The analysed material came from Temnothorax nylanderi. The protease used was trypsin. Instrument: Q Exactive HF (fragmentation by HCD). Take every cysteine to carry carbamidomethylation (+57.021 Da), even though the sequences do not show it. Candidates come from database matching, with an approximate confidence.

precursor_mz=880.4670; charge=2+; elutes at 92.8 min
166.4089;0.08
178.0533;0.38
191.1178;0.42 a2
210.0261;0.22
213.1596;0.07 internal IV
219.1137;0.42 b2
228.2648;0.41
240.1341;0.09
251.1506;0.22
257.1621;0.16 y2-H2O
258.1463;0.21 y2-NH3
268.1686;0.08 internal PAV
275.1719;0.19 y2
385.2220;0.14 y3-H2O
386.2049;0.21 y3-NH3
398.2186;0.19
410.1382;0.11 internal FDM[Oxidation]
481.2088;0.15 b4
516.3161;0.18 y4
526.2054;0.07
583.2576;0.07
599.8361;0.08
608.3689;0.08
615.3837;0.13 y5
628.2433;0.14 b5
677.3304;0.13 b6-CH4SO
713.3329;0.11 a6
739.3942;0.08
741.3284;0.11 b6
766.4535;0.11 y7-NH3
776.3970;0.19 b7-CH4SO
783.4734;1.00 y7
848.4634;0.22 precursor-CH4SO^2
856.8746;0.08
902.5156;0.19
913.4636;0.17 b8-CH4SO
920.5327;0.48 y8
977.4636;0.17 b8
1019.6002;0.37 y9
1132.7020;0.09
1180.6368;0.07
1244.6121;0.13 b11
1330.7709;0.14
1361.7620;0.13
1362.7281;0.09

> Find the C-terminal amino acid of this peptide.
Residue: lysine (K).

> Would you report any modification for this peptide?
Yes, the peptide is modified: oxidation on M5.

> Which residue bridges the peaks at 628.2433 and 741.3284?
The peaks are 113.0851 apart, matching leucine or isoleucine (L/I) with residue mass 113.0841.

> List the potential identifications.
AFFDM[Oxidation]IVHPAVLQQK (firm)